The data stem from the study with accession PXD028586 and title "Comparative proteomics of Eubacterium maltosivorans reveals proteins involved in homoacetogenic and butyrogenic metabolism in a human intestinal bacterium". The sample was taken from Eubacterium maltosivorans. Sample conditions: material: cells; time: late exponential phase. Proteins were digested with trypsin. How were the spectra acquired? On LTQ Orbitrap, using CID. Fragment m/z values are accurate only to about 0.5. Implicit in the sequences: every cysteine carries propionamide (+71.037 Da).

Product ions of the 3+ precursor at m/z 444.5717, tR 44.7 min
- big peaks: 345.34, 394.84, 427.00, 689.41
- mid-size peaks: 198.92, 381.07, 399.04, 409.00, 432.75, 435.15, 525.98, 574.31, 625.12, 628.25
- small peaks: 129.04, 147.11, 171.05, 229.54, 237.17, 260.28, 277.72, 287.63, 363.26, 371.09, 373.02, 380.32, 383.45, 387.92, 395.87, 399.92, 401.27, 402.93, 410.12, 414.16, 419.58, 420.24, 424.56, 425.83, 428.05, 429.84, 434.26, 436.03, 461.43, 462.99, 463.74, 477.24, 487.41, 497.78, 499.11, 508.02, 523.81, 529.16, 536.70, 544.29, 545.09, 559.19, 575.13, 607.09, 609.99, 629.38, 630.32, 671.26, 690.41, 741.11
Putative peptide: EDSIVVDGKEIK
Chance of being right: 0.90
Molecular formula: C57H98N14O22
Monoisotopic mass: 1330.6980 Da
Precursor error: -3.6 ppm
Matched intensity: 35%
Bond coverage: 5 of 11
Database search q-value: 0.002
Ion assignments: y1 (147.11) | y2 (260.28) | y5 (574.31) | y5++ (287.63) | y6 (689.41) | y6++ (345.34) | y7++ (394.84) | b10++ (536.70) | y5 13C (575.13) | y6 13C (690.41)